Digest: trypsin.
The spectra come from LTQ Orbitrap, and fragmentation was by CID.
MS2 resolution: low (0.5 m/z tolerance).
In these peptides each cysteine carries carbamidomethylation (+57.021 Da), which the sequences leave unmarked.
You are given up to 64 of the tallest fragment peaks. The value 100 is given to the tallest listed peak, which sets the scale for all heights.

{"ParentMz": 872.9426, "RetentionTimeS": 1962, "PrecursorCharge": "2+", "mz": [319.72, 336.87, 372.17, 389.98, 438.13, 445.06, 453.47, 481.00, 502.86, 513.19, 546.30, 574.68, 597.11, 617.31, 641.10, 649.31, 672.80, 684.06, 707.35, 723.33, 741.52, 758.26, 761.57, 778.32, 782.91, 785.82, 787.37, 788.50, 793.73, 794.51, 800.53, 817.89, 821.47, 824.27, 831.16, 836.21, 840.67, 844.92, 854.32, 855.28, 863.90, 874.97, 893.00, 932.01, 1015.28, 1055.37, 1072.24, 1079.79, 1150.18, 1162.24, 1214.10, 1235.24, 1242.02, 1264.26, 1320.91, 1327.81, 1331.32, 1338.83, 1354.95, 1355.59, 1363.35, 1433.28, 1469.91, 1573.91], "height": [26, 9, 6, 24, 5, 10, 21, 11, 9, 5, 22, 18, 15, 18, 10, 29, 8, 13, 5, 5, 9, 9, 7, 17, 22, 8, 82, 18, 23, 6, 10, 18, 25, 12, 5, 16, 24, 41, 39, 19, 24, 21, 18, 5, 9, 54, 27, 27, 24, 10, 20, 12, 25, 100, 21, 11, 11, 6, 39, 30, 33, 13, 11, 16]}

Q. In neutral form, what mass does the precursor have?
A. Neutral mass = 2 × (m/z − 1.00728) = 1743.871 Da.

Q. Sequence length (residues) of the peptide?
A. A total of 16 residues.

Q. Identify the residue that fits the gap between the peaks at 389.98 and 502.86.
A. A residue mass of 113.08, that of leucine or isoleucine (L/I), matches the observed gap of 112.88.

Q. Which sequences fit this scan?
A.
* GNPLVNAM[Oxidation]CVGLIDQK, 0.99

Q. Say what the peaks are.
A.
ion	m/z
y3-H2O	372.17
y3	389.98
b5	481.00
y4	502.86
b7-NH3	649.31
y14²⁺	787.37
y15²⁺	844.92
precursor-H2O²⁺	863.90
b10	1072.24
y10	1150.18
y11	1264.26
b13	1355.59
y12	1363.35

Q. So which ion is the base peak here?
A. m/z 1264.26 is labelled y11, which refers to the last 11 residues (NAMCVGLIDQK), charge 1+.

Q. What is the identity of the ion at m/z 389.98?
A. m/z 389.98: y3, the last 3 residues (DQK), charge 1+.